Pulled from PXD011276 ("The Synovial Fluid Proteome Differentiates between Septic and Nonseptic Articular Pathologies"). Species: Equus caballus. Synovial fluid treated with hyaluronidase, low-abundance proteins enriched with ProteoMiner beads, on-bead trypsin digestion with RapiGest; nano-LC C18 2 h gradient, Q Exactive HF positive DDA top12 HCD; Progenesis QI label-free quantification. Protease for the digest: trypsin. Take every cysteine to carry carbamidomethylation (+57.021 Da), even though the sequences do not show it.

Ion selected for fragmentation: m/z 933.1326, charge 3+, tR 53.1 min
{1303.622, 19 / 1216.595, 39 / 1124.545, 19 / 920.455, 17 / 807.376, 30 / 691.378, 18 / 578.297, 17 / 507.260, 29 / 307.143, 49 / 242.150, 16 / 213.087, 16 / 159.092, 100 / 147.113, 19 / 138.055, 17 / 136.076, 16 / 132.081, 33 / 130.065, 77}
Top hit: LQGHQDQIFGLAWSPDGQQLATVCK (strong)
Molecular formula: C123H189N35O38S; Theoretical neutral mass: 2796.3653 Da; Explained intensity: 73%; Bond coverage: 11 of 24; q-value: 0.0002; Taxon: Equus caballus
Marked peaks:
y(1)	147.113
W immonium	159.092
int PD	213.087
b(2)	242.150
y(2)	307.143
y(4)	507.260
y(5)	578.297
y(6)	691.378
b(7)	807.376
b(8)	920.455
b(10)	1124.545
y(11)	1216.595
y(12)	1303.622